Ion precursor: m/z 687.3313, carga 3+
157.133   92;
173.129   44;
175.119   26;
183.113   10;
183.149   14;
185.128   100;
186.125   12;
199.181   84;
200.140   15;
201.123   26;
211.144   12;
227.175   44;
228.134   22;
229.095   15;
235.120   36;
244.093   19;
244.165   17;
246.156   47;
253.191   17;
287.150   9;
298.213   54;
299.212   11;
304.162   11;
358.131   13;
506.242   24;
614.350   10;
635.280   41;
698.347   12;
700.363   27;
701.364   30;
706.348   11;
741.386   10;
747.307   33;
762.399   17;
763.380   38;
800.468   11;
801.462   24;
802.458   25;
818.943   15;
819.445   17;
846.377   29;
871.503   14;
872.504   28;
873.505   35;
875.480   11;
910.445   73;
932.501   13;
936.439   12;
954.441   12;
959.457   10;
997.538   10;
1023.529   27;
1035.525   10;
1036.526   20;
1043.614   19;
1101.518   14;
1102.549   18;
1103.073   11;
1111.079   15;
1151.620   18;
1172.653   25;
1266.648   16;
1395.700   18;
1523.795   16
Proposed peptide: KIGDEYFTFLVNC(cam)DNPK [fairly confident]
Calculated mass: 2058.9721 Da | Bond coverage: 7 of 16 | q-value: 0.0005 | Protein: T-complex protein 1 subunit gamma (DPMN_107594, A0A9D4K767) | Location: 354-370 | Species: Dreissena polymorpha | Order not shown by the fragments: K1-G3, D4-Y6, F7-T8, N12-N15, P16-K17
Interpreted peaks: 747.307 (y6); 846.377 (y7); 244.165 (y2); 1101.518 (b9); 936.439 (b8-H2O); 954.441 (b8); 299.212 (b3); 706.348 (b6); 959.457 (y8)

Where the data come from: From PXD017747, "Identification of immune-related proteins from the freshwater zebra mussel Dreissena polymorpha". The analysed material came from Dreissena polymorpha. The proteins had been digested by trypsin. Instrument used: Q Exactive HF.